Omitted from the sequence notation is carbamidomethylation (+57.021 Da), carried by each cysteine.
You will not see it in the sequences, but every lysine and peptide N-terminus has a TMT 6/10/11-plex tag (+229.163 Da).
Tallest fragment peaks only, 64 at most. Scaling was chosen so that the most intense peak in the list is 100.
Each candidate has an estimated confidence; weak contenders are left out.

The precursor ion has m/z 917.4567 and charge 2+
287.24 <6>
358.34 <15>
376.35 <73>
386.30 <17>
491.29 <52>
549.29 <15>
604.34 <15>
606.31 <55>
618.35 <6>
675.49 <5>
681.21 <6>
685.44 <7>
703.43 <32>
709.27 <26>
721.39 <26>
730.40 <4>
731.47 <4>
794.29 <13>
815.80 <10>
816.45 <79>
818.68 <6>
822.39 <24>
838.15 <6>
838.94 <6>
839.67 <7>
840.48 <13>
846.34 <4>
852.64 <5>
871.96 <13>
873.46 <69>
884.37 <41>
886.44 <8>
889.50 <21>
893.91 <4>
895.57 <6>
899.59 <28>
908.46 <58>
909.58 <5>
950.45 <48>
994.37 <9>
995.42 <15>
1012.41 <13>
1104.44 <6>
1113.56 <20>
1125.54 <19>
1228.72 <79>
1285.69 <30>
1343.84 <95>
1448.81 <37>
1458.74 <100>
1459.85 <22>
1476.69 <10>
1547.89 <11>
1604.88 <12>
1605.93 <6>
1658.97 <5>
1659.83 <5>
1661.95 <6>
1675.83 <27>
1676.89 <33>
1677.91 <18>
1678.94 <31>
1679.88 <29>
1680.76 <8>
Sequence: GVYCLQYDDDK (99%)
PTMs: only the fixed ones
Chemical formula: C75[13C]8H126N16[15N]2O26S
Precursor error: -1.7 ppm
Matched intensity: 61%
Backbone bonds with an ion: 10 of 10
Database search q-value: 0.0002
Protein's organism: Mus musculus
Measured neutral mass: 1832.899 Da
Stretches of unproven order: none
Identified fragments:
287.24 <6> = b1
358.34 <15> = a2 or y1-H2O
376.35 <73> = y1
386.30 <17> = b2
491.29 <52> = y2
549.29 <15> = b3
604.34 <15> = none
606.31 <55> = y3
618.35 <6> = none
675.49 <5> = none
681.21 <6> = a4
685.44 <7> = none
703.43 <32> = none
709.27 <26> = b4
721.39 <26> = y4
730.40 <4> = none
731.47 <4> = none
794.29 <13> = none
815.80 <10> = none
816.45 <79> = none
818.68 <6> = none
822.39 <24> = b5
838.15 <6> = none
838.94 <6> = none
839.67 <7> = none
840.48 <13> = none
846.34 <4> = none
852.64 <5> = none
871.96 <13> = none
873.46 <69> = none
884.37 <41> = y5
886.44 <8> = none
889.50 <21> = none
893.91 <4> = none
895.57 <6> = none
899.59 <28> = none
908.46 <58> = precursor-H2O²⁺
909.58 <5> = none
950.45 <48> = b6
994.37 <9> = y6-H2O
995.42 <15> = y6-NH3
1012.41 <13> = y6
1104.44 <6> = none
1113.56 <20> = b7
1125.54 <19> = y7
1228.72 <79> = b8
1285.69 <30> = y8
1343.84 <95> = b9
1448.81 <37> = y9
1458.74 <100> = b10
1459.85 <22> = b10 isotope
1476.69 <10> = none
1547.89 <11> = y10
1604.88 <12> = none
1605.93 <6> = none
1658.97 <5> = none
1659.83 <5> = none
1661.95 <6> = none
1675.83 <27> = none
1676.89 <33> = none
1677.91 <18> = none
1678.94 <31> = none
1679.88 <29> = none
1680.76 <8> = none

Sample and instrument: The sample was obtained from Mus musculus. The sample: material: liver; strain: Collaborative Cross inbred strains (mixed); mixed: 10 Collaborative Cross mice of both sexes plus pooled reference channel. The digestion used trypsin. The instrument in this experiment was Orbitrap Fusion Lumos; ions were fragmented by CID. The fragment scans are low resolution (about ±0.5 m/z).